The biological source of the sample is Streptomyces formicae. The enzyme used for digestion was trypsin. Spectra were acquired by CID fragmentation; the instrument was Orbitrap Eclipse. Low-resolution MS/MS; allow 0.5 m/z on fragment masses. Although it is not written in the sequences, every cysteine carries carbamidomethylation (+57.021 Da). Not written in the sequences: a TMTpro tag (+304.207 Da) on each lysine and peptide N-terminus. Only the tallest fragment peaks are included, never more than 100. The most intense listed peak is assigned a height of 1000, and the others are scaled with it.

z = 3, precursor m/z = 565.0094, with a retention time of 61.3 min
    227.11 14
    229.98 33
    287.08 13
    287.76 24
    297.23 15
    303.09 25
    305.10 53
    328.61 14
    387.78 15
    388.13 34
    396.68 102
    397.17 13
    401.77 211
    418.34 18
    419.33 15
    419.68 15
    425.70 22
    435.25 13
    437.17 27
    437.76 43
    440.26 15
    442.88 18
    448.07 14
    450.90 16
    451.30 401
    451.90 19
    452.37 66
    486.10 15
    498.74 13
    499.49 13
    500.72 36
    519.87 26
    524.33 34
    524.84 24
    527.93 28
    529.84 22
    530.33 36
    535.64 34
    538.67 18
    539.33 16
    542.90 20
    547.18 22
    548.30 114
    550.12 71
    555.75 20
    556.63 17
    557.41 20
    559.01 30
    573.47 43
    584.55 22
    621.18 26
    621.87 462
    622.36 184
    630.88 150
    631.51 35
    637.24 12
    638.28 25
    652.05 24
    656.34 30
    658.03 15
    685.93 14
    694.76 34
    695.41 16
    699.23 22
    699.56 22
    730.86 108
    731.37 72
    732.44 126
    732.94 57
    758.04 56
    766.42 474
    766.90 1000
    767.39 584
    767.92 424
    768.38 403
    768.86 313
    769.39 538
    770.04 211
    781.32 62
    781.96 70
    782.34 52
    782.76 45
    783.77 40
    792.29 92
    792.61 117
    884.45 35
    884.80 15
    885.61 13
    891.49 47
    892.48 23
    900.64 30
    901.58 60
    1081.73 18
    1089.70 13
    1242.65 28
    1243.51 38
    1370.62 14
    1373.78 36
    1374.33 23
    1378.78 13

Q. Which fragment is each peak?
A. y1 +K (451.30) | y4 +PED (792.61) | y4++ (396.68) | y5 +V (891.49) | y8++ +RVE (638.28) | b2++ +IR (287.76) | b4++ +VE (401.77) | b5 +V (901.58) | b8 +PED (1242.65) | b8++ (621.87) | y2-H2O (548.30) | b3-NH3 (656.34) | y5 isotope (892.48)

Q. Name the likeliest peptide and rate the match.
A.
* IRVEVPEDK, 99%

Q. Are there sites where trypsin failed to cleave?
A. Yes: after R2 (1 in all).

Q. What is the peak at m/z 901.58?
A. m/z 901.58 is due to b5, that is, the first 5 residues (IRVEV), charge 1+.

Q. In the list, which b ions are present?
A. b2, b4, b5 and b8.

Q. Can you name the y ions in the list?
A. y1, y4, y5 and y8.